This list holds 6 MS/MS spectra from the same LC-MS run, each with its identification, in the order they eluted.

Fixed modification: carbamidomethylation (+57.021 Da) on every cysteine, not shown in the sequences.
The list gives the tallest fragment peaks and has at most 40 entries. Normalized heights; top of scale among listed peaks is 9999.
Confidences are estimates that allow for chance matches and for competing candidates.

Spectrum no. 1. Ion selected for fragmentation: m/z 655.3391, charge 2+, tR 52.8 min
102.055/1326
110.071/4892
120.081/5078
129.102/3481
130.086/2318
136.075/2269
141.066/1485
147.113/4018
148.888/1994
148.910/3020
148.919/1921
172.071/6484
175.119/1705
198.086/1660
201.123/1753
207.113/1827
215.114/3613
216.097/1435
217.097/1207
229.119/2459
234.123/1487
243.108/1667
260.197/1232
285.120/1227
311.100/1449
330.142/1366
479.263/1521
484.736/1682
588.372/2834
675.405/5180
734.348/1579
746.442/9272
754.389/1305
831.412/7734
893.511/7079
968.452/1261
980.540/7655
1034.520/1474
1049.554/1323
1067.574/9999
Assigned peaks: imm(F) 120.081 | y(1)-H2O 129.102 | y(1)-NH3 130.086 | y(1) 147.113 | b(3) 172.071 | SQ-H2O internal 198.086 | a(4) 215.114 | SQ internal 216.097 | b(4) 243.108 | y(2) 260.197 | b(5) 330.142 | y(5) 588.372 | y(6) 675.405 | y(7) 746.442 | y(8) 893.511 | y(9) 980.540 | y(10)-H2O 1049.554 | y(10) 1067.574
Peptide: GGGASSFASSQLLK (prob. 0.99)
Precursor neutral mass: 1308.664 Da
Order not fixed by the main ion series: S10-L12

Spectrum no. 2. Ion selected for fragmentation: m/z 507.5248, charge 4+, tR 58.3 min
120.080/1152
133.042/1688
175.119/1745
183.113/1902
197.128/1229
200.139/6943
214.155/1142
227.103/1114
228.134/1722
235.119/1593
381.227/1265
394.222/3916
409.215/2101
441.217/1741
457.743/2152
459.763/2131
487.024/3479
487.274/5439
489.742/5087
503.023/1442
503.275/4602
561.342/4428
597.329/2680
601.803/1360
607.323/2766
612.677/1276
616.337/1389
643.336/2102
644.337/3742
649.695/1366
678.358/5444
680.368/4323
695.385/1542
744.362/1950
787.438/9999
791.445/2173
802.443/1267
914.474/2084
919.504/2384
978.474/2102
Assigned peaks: y(1) 175.119 | a(2) 214.155 | PE internal 227.103 | PH internal 235.119 | b(3)-NH3 381.227 | y(3)-NH3 394.222 | y(6)-CH4SO++ 409.215 | y(6)++ 441.217 | y(7)-CH4SO++ 457.743 | b(8)-H2O++ 459.763 | y(7)++ 489.742 | p-H2O++++ 503.023 | p-NH3++++ 503.275 | y(4) 597.329 | y(9)-NH3++ 601.803 | b(5)-NH3 607.323 | b(6)-NH3 678.358 | y(5)-CH4SO 680.368 | b(6) 695.385 | y(5) 744.362 | b(7)-NH3 791.445 | y(7)-CH4SO 914.474 | b(8)-NH3 919.504 | y(7) 978.474
Peptide: QLRPEALQLPHM[+15.9949]WHVR (prob. 0.90)
Precursor neutral mass: 2026.070 Da
Order not fixed by the main ion series: Q1-A6, L7-L9, W13-V15

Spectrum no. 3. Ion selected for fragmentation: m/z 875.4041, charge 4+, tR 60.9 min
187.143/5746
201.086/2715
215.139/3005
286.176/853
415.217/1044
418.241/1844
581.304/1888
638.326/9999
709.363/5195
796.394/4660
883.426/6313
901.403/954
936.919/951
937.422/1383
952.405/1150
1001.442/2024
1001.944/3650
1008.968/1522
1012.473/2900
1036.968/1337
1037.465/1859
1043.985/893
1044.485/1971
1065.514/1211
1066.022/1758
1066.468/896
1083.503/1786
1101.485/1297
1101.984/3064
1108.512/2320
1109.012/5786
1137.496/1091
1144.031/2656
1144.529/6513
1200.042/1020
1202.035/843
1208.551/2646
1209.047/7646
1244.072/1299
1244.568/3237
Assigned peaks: a(2) 187.143 | AE internal 201.086 | b(2) 215.139 | b(3) 286.176 | b(4) 415.217 | y(4) 418.241 | y(5) 581.304 | y(6) 638.326 | y(7) 709.363 | y(8) 796.394 | y(9) 883.426 | y(10) 1012.473 | b(20)++ 1043.985 | b(20)++ isotope 1044.485 | y(11)-NH3 1066.468 | y(11) 1083.503 | b(21)++ 1108.512 | b(21)++ isotope 1109.012 | b(22)++ 1144.031 | b(22)++ isotope 1144.529 | b(23)-NH3++ 1200.042 | b(23)++ 1208.551 | b(24)++ 1244.072 | b(24)++ isotope 1244.568
Peptide: TLAEVSPEHGQGVTVHDEEAEAEAESSAGYSGVR (prob. 0.90)
Precursor neutral mass: 3497.587 Da
Order not fixed by the main ion series: T1-L2, V5-A20, S31-R34

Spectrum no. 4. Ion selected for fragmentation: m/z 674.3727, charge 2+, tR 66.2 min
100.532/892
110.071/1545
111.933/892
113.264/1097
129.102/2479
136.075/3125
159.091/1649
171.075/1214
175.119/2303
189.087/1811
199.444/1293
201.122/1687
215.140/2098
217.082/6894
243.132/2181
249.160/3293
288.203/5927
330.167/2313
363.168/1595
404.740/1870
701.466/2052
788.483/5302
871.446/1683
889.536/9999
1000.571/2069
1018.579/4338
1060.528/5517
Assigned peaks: y(1)-H2O 129.102 | a(2) 189.087 | y(2)-NH3 201.122 | LE-CO internal 215.140 | b(2) 217.082 | LE internal 243.132 | b(3) 330.167 | y(8) 788.483 | y(9) 889.536 | y(10)-H2O 1000.571 | y(10) 1018.579
Peptide: TDLETSGSLLIAK (prob. 0.90)
Precursor neutral mass: 1346.731 Da
Order not fixed by the main ion series: T1-D2, S6-K13

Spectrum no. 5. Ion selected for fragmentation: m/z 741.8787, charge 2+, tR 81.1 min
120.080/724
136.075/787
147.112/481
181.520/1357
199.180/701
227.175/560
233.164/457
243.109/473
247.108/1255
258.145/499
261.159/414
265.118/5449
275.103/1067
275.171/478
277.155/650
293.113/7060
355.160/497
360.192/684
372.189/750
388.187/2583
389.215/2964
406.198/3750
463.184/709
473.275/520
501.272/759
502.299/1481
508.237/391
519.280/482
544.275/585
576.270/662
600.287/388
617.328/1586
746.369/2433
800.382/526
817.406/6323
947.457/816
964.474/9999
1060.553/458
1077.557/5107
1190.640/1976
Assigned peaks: imm(F) 120.080 | imm(Y) 136.075 | y(1) 147.112 | LL-CO internal 199.180 | LL internal 227.175 | LF-CO internal 233.164 | NQ internal 243.109 | y(2)-NH3 258.145 | LF internal 261.159 | a(2) 265.118 | b(2)-H2O 275.103 | y(2) 275.171 | YL internal 277.155 | b(2) 293.113 | y(3)-NH3 372.189 | b(3)-H2O 388.187 | y(3) 389.215 | b(3) 406.198 | FAED internal 463.184 | b(4)-H2O 501.272 | y(4) 502.299 | b(4) 519.280 | y(5) 617.328 | y(6) 746.369 | y(7)-NH3 800.382 | y(7) 817.406 | y(8)-NH3 947.457 | y(8) 964.474 | y(9) 1077.557 | y(10) 1190.640
Peptide: EYLLFAEDINQK (prob. 0.99)
Precursor neutral mass: 1481.743 Da
Order not fixed by the main ion series: E1-Y2

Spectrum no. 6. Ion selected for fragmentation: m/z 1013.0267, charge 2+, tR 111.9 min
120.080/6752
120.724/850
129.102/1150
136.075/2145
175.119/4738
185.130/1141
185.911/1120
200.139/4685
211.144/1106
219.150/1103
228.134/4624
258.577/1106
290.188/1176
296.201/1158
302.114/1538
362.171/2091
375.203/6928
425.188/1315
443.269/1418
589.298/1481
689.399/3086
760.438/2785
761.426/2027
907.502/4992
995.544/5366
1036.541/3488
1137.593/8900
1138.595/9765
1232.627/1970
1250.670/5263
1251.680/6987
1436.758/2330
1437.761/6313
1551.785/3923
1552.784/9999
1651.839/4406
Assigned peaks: imm(F) 120.080 | y(1) 175.119 | a(2) 200.139 | b(2) 228.134 | DW internal 302.114 | FVD internal 362.171 | b(3) 375.203 | b(5) 589.298 | y(7) 689.399 | y(8) 760.438 | y(9) 907.502 | y(10) 1036.541 | y(11) 1137.593 | y(11) isotope 1138.595 | y(12) 1250.670 | y(12) isotope 1251.680 | y(13) 1436.758 | y(14) 1551.785
Peptide: NLFVDWLTEFASSVAAVR (prob. 0.99)
Precursor neutral mass: 2024.039 Da
Order not fixed by the main ion series: N1-L2, S12-V17

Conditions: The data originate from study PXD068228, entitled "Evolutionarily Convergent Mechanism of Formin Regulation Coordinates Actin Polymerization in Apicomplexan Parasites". The material is from Toxoplasma gondii ME49. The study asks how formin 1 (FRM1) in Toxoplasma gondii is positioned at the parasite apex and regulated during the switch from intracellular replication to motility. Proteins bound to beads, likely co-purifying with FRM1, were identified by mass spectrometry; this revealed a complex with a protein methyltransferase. The enzyme used for digestion was trypsin. These spectra were measured on Orbitrap Eclipse.